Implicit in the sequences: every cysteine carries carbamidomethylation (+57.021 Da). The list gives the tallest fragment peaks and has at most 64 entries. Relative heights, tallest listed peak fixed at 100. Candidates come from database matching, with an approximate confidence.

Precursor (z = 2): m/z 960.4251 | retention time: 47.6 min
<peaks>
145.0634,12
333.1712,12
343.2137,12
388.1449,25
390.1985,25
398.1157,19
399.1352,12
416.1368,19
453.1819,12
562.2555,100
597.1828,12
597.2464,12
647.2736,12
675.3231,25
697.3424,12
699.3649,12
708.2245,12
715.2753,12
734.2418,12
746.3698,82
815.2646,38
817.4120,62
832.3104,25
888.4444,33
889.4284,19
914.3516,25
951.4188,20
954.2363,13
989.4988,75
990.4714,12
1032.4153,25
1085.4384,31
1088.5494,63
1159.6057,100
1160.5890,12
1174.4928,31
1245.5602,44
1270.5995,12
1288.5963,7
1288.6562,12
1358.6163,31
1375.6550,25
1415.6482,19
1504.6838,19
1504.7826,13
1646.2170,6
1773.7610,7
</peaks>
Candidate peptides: {"DNGEESEAVTAAAIGDGGEK": 0.99}
PTMs: none
Molecular formula: C76H122N22O36
Precursor error: -1.9 ppm
Matched intensity: 75%
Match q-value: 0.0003
Observed mass: 1918.836 Da
Order not shown by the fragments: D1-E4, G18-E19
Interpreted peaks: 562.2555 [y6], 1159.6057 [y13], 746.3698 [y8], 989.4988 [y11], 1088.5494 [y12], 817.4120 [y9], 815.2646 [b8-NH3], 888.4444 [y10], 1085.4384 [b11-H2O], 1174.4928 [b12], 1358.6163 [b14], 388.1449 [a4], 390.1985 [y4], 675.3231 [y7], 832.3104 [b8], 914.3516 [b9-NH3], 1032.4153 [b10], 1375.6550 [y15], 951.4188 [precursor-H2O²⁺], 416.1368 [b4], 1415.6482 [b15], 1504.6838 [y16], 333.1712 [y3], 1288.6562 [y14], 1773.7610 [b19]

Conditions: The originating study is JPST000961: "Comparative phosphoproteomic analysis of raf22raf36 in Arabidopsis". This sample is of Arabidopsis thaliana origin. Digestion enzyme: trypsin. Instrument for these spectra: TripleTOF 5600.